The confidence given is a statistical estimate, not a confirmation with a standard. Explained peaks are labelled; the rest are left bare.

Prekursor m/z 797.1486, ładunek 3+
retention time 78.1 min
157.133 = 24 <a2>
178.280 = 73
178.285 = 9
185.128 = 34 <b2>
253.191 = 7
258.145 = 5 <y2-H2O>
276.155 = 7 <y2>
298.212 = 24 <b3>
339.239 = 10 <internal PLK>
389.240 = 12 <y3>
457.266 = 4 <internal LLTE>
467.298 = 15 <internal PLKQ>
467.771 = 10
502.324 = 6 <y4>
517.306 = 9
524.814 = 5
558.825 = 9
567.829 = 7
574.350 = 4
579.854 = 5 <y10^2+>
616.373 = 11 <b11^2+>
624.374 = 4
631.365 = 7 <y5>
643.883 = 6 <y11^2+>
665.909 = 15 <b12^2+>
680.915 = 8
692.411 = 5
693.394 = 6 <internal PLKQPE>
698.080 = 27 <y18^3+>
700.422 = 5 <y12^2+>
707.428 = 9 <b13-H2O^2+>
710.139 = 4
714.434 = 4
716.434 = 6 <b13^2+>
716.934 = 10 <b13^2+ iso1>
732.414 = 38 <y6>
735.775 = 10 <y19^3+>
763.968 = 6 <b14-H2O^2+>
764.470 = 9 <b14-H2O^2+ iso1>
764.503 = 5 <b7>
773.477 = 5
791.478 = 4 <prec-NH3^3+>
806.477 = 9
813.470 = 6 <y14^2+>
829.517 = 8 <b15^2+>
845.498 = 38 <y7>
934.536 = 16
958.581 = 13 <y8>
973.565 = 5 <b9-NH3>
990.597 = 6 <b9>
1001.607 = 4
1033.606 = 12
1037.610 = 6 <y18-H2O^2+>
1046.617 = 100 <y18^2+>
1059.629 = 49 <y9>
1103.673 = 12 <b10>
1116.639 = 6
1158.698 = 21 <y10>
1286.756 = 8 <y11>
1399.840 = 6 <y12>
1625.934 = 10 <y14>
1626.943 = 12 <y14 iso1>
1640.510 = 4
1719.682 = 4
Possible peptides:
* ALIPLKQPELQVTLLTEIIEK 0.99
PTMs: none
Protein: Nucleoid occlusion protein (noc, P37524)
Position in protein: 190-210
Organism: Bacillus subtilis
Observed mass: 2388.424 Da

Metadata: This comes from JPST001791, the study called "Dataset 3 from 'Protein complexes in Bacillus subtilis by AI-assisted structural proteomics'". Sample source (organism): Bacillus subtilis subsp. subtilis str. 168. Experimental condition: strain: 168; material: cells, soluble proteome; treatment: in-cell crosslinking with DSSO; extract: crosslinked peptides enriched by cation exchange and size exclusion chromatography. Digestion of the proteins employed trypsin. Instrument = Orbitrap Fusion Lumos.